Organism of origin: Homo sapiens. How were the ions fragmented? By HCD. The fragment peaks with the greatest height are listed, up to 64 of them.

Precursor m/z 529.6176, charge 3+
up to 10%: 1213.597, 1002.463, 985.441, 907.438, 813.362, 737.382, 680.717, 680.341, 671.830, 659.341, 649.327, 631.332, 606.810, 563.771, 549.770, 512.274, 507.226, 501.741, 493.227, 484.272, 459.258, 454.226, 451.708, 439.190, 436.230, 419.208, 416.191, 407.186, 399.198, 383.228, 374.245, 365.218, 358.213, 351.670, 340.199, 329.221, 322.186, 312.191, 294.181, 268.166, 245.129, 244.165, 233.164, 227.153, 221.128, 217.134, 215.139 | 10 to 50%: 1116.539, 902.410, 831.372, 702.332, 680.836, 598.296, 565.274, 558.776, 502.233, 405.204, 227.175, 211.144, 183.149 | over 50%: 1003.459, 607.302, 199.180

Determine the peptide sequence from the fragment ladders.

Neutral precursor mass: 1585.831 Da, from m/z 529.6176 at charge 3+.

y series, C-terminal residue first, counted from water plus a proton (19.018):
y2 322.186: +303.168 = maybe F + R; order not shown
y3 436.230: +114.044 = N
y4 565.274: +129.044 = E
y5 702.332: +137.058 = H
y6 831.372: +129.040 = perhaps E
y7 902.410: +71.038 = A
y8 1003.459: +101.049 = T
y9 1116.539: +113.080 = L/I
y10 1213.597: +97.058 = P
Gap from the last y ion to MH+: 373.24 = an unresolved gap

b ions in order from the N-terminus, measured from a proton (1.007):
b2 227.175: +226.168 = perhaps L/I + L/I
b3 374.245: +147.070 = F

Sequence with mass gaps: [226.168 Da]FPLTA[129.040 Da]HEN[303.168 Da]. L = Leu or Ile.

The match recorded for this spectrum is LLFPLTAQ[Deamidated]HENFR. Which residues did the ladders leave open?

LL weighs 226.168, for the gap of 226.168.
Q[Deamidated] weighs 129.043, for the gap of 129.040.
FR weighs 303.170, for the gap of 303.168.
Calculated mass 1585.825 Da; observed 1585.831 Da.

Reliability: 0.99
Labelled peaks: 183.149 internal PL-CO, 199.180 a2, 211.144 internal PL, 215.139 internal LT, 217.134 internal FP-CO, 227.175 b2, 245.129 internal FP, 294.181 internal PLT-H2O, 312.191 internal PLT, 322.186 y2, 351.670 y5 2+, 358.213 internal LFP, 374.245 b3, 383.228 internal PLTA, 405.204 y10 3+, 407.186 y6-H2O 2+, 416.191 y6 2+, 419.208 y3-NH3, 436.230 y3, 451.708 y7 2+, 454.226 y11 3+, 459.258 internal FPLT, 493.227 y8-H2O 2+, 502.233 y8 2+, 512.274 internal PLTAQ[Deamidated], 549.770 y9-H2O 2+, 558.776 y9 2+, 565.274 y4, 598.296 y10-H2O 2+, 607.302 y10 2+, 649.327 internal PLTAQ[Deamidated]H, 671.830 y11-H2O 2+, 680.836 y11 2+, 702.332 y5, 737.382 y12 2+, 813.362 y6-H2O, 831.372 y6, 902.410 y7, 985.441 y8-H2O, 1003.459 y8, 1116.539 y9, 1213.597 y10